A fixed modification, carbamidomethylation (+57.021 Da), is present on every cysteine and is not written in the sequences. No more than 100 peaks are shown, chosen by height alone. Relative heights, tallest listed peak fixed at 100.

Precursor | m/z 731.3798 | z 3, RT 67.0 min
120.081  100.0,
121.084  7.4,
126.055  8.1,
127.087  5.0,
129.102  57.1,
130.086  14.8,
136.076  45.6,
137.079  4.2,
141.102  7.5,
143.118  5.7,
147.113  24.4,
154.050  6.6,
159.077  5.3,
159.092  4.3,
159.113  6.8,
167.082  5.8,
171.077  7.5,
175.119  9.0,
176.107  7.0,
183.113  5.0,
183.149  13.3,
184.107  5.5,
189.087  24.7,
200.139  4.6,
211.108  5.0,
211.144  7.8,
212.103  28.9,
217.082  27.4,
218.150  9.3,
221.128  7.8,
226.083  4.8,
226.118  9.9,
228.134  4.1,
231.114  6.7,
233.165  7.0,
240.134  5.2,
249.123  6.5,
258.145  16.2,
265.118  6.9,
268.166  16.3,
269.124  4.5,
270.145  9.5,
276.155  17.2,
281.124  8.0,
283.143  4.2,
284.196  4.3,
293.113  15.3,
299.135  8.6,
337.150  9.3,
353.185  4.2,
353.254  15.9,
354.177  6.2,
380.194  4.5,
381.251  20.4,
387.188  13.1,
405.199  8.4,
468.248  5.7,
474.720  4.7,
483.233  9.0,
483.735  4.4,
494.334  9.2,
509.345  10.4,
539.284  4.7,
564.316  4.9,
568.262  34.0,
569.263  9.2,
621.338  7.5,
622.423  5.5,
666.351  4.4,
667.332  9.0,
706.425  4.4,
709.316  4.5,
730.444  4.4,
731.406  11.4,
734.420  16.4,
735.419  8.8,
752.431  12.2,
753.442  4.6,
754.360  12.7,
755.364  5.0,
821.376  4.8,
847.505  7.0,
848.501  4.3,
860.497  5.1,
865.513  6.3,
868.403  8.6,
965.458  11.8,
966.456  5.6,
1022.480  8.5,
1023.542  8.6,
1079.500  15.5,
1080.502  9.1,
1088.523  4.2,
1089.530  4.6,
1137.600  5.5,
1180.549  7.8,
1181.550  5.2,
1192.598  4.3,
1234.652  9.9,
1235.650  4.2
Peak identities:
147.113,y1 +K
276.155,y2 +E
405.199,y3 +E
568.262,y4 +Y
667.332,y5 +V
754.360,y6 +S
868.403,y7 +N
965.458,y8 +P
483.233,y8++
1022.480,y9 +G
1079.500,y10 +G
1180.549,y11 +T
752.431,b7
865.513,b8 +I
129.102,y1-H2O
130.086,y1-NH3
258.145,y2-H2O
387.188,y3-H2O
474.720,y8-NH3++
226.083,b2-H2O
354.177,b3-H2O
226.118,b4-H2O++
564.316,b5-H2O
621.338,b6-H2O
734.420,b7-H2O
847.505,b8-H2O
159.077,TG internal
183.149,PI-CO internal
184.107,PN-CO internal
211.144,PI internal
212.103,PN internal
221.128,FT-CO internal
231.114,FT-H2O internal
249.123,FT internal
265.118,YE-CO internal
268.166,PIG internal
269.124,GPN internal
281.124,PNS-H2O internal
284.196,IGI internal
293.113,YE internal
299.135,PNS internal
381.251,PIGI internal
494.334,PIGII internal
120.081,F immonium
136.076,Y immonium
121.084,F immonium iso1
137.079,Y immonium iso1
483.735,y8++ iso1
569.263,y4 iso1
735.419,b7-H2O iso1
755.364,y6 iso1
848.501,b8-H2O iso1
966.456,y8 iso1
1080.502,y10 iso1
1181.550,y11 iso1
Hits: {"ENKPIGIIFTGGPNSVYEEK": 0.99}
Modifications: none
Chemical formula: C99H154N24O32
Calculated mass: 2191.1161 Da
Explained intensity: 69%
Bond coverage: 13 of 19
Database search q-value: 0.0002
Taxon: Treponema denticola
Order not shown by the fragments: E1-I7

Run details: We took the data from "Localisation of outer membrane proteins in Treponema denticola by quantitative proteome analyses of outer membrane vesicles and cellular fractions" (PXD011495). The analysed material came from Treponema denticola ATCC 35405. The sample: strain: ATCC 35405. Proteolysis was carried out with trypsin. Mass spectrometer used: Q Exactive.